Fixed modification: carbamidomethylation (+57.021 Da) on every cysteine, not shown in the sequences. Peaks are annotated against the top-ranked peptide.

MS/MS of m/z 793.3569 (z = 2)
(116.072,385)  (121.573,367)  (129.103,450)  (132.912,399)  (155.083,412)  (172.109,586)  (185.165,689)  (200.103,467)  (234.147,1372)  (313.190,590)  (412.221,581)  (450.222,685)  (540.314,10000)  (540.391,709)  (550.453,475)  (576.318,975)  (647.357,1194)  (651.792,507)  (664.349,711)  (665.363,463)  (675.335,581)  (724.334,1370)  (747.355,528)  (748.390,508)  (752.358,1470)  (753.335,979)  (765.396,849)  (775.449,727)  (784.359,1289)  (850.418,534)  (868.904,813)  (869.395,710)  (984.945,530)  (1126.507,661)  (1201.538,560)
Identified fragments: y2 (234.147); y4 (450.222); y6 (664.349); y8 (850.418); y10 (1126.507); b2 (200.103); b3 (313.190); y1-H2O (129.103); a2 (172.109); parent-H2O^2 (784.359)
Match: QALM[Oxidation]EM[Oxidation]ADTLTDSK (almost certain)
PTMs: oxidation on M4 and oxidation on M6
Theoretical neutral mass: 1584.7011 Da
Error: -1.2 ppm
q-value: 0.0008
Source protein: CCR4-Not complex 3'-5'-exoribonuclease subunit Ccr4 (CCR4, P31384)
Neutral mass: 1584.699 Da
Stretches of unproven order: Q1-A2, E5-M6, A7-D8, T9-L10, T11-D12, S13-K14

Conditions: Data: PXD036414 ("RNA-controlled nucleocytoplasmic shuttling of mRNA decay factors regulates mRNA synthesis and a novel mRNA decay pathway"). Derived from Saccharomyces cerevisiae. Sample conditions: treatment: anti-FLAG pull-down (bait Xrn1-FLAG); extract: SDS-PAGE in-gel tryptic digest. Digestion was done with trypsin. Precursors were fragmented using HCD; instrument: Q Exactive.